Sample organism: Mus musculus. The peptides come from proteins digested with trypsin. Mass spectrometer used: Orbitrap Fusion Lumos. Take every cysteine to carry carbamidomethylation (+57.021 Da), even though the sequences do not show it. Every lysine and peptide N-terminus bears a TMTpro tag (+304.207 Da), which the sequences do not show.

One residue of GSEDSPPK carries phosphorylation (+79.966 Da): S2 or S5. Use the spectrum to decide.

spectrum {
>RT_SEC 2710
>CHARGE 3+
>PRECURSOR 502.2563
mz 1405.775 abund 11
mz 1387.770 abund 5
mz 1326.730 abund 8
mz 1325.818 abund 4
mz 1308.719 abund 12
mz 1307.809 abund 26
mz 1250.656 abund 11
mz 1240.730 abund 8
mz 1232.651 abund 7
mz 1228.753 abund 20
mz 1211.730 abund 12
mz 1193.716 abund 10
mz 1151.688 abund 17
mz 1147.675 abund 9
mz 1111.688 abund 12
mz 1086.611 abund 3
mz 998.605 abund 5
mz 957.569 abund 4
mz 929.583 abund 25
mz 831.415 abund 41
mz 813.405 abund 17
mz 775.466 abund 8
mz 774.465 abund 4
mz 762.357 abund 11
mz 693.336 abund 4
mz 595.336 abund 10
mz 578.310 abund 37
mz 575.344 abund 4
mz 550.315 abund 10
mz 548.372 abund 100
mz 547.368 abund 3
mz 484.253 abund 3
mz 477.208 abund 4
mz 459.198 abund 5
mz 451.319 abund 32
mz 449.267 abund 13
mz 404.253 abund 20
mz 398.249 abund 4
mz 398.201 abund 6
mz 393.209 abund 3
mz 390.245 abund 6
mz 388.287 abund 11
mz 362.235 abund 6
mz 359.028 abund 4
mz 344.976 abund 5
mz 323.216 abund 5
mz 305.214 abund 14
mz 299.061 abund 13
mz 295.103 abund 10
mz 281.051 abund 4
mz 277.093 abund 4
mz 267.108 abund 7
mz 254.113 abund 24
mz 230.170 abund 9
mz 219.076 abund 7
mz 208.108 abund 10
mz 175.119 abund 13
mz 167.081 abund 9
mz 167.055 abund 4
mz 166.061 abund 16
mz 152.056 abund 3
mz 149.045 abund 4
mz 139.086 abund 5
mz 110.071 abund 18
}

The modification is on S5: GSEDS[+79.9663]PPK. Judged by b2+ at 449.267, b3+ at 578.310 and b4+ at 693.336, the fit is to S5 and not to S2.

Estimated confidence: 99%
Fragment assignments:
548.37	y2+
578.31	b3+
451.32	y1+
305.21	tag ion
449.27	b2+
762.36	b5-H3PO4+
550.32	a3+
362.24	b1+
398.20	y4-NH3++
323.22	y3++
693.34	b4+